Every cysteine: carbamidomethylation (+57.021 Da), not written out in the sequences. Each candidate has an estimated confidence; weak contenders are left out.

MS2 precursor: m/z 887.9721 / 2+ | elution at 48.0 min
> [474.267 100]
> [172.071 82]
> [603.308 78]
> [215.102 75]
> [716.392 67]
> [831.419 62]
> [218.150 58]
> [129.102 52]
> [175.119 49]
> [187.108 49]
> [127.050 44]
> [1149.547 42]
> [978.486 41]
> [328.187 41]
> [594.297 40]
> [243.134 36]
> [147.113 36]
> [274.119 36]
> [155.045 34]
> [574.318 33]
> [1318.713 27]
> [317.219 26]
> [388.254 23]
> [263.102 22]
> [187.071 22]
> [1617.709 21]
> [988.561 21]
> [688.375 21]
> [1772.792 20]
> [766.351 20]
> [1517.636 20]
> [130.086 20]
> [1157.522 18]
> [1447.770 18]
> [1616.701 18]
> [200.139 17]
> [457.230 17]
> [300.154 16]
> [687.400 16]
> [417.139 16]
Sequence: DVIESDKSTLLGEAVAK
Posterior probability: 0.99
Mods: none
Chemical formula: C76H131N19O29
Mass error: -3.6 ppm
Intensity explained: 37%
Cleavages seen: 10 of 16
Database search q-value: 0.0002
Protein: Mannose-6-phosphate isomerase (manA, P00946)
Position in protein: 60-76
Organism: Escherichia coli
Annotation:
y1+	147.113
y2+	218.150
y3+	317.219
y4+	388.254
y6+	574.318
y7+	687.400
y10+	988.561
y13+	1318.713
y14+	1447.770
b2+	215.102
b3+	328.187
b4+	457.230
y1-H2O+	129.102
y1-NH3+	130.086
y2-H2O+	200.139
a2+	187.108
internal-LGE	300.154

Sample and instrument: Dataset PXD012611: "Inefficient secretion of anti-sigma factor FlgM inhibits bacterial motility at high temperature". Sample origin: Escherichia coli. Sample details: run type: fraction series; material: cells; pool: peptides of all growth temperatures (37°C and 42°C); extract: high pH reversed-phase peptide fraction. The proteins underwent trypsin digestion. The instrument was Q Exactive.